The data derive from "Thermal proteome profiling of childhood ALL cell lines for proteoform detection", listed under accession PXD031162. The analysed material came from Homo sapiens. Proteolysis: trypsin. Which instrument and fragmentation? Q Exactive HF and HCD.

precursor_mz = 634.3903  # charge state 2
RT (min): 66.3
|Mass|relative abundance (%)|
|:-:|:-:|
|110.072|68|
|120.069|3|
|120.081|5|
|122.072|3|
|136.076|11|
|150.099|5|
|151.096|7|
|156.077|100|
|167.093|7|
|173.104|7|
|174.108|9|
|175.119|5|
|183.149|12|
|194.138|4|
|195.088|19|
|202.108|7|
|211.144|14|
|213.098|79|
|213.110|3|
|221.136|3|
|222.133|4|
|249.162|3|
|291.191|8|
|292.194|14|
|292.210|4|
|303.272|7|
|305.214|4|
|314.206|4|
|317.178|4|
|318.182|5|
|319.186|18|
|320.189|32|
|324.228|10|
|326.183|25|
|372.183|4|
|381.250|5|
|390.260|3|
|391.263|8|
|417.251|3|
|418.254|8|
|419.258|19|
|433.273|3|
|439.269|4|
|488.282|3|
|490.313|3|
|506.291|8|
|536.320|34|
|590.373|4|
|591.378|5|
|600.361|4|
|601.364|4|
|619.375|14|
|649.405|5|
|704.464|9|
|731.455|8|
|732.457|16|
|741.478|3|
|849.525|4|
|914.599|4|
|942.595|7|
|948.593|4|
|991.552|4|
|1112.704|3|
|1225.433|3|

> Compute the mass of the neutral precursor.
In daltons, 1266.766, from (m/z − 1.00728) × 2.

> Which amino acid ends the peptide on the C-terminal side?
R = arginine.

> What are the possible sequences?
[TMTpro]-NSIILTFR, 0.95

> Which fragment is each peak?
{"immonium F": 120.08, "y1": 175.12, "intact tag": 305.21, "a1": 391.26, "b1": 419.26, "b2-H2O": 488.28, "b2": 506.29, "y4": 536.32, "a3": 591.38, "b3-H2O": 601.36, "b3": 619.38, "y5": 649.41, "a4": 704.46, "b4": 732.46, "y7": 849.53}

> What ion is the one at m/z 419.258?
The peak at m/z 419.258 comes from b1, that is, the first residue (N), charge 1+.

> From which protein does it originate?
Solute carrier family 25 member 44 (SLC25A44, Q96H78), residues 256 to 263.

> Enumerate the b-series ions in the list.
b1, b2, b3 and b4.